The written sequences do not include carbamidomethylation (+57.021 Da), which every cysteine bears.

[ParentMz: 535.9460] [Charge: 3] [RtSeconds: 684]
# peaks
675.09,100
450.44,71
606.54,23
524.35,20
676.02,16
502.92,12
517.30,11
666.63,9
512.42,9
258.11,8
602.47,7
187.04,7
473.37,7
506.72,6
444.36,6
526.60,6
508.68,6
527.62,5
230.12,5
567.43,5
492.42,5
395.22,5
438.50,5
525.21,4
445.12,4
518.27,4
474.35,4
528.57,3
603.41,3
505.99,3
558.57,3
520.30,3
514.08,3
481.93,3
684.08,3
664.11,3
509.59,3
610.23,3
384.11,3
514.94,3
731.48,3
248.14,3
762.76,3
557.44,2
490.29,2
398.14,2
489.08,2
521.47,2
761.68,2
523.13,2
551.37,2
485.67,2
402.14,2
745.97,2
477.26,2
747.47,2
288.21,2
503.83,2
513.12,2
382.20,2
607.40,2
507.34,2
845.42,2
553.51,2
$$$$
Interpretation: AWHRPINEEAINR - 0.99
Modified residues: none | Molecular formula: C70H108N24O20 | Calculated monoisotopic mass: 1604.8172 Da | Mass error: -0.6 ppm | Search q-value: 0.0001 | Protein: Uncharacterized protein (Tb07.22O10.790, Q57XL2) | Organism: Trypanosoma brucei | Neutral mass: 1604.816 Da | Residues whose order the peaks leave open: P5-I6, A10-R13
Fragment matches: b2 = 258.11, b3 = 395.22, y11³⁺ = 450.44, y4 = 473.37, b8²⁺ = 502.92, y12³⁺ = 512.42, b4 = 551.37, y5 = 602.47, y5 iso1 = 603.41, y10²⁺ = 606.54, y11²⁺ = 675.09, y6 = 731.48, y7 = 845.42

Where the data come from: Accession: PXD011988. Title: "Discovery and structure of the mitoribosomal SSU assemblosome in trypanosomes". The sample under study is from Trypanosoma brucei brucei TREU927. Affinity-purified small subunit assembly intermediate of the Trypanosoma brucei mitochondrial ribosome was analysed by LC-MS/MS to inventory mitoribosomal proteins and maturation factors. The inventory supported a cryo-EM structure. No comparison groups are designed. Reduction (TCEP), alkylation (iodoacetamide), Lys-C and trypsin digestion, Sep-Pak tC18 cleanup; LC-MS/MS on LTQ Orbitrap Elite, 120,000 resolution MS1, ion trap fragmentation. Protein cleavage by trypsin. Data acquired on LTQ Orbitrap Elite. MS2 resolution: low (0.5 m/z tolerance).